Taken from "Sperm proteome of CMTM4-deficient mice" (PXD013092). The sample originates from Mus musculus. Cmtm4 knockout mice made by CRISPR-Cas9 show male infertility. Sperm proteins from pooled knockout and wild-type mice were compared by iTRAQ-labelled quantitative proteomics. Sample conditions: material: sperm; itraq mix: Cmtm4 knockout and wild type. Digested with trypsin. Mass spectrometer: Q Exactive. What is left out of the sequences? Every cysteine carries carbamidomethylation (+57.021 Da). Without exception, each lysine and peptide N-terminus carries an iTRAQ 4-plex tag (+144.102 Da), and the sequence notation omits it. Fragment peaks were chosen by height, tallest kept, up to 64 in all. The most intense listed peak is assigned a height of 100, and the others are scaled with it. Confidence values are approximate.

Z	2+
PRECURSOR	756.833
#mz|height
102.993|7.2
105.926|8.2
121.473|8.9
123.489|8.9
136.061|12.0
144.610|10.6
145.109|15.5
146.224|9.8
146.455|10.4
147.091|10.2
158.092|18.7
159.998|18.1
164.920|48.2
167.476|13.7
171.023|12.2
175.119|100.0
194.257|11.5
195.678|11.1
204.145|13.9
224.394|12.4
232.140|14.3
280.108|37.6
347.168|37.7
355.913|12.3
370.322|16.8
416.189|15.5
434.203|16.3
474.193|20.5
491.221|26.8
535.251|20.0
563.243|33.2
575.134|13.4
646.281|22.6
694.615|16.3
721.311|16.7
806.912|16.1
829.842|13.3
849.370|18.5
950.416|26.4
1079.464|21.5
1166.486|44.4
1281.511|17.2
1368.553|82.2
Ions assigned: 175.119: y1, 491.221: y4, 721.311: y6, 849.370: y7, 950.416: y8, 1079.464: y9, 1166.486: y10, 1281.511: y11, 232.140: b1, 347.168: b2, 434.203: b3, 563.243: b4, 158.092: y1-NH3, 474.193: y4-NH3, 416.189: b3-H2O, 646.281: b5-H2O, 204.145: a1, 535.251: a4, 145.109: intact tag
Candidates, best first:
1) SDSETQTENSDR (99%)
Calculated mass: 1511.6458 Da
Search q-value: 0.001
Source protein: Inositol polyphosphate 1-phosphatase (Inpp1, P49442)
Protein's organism: Mus musculus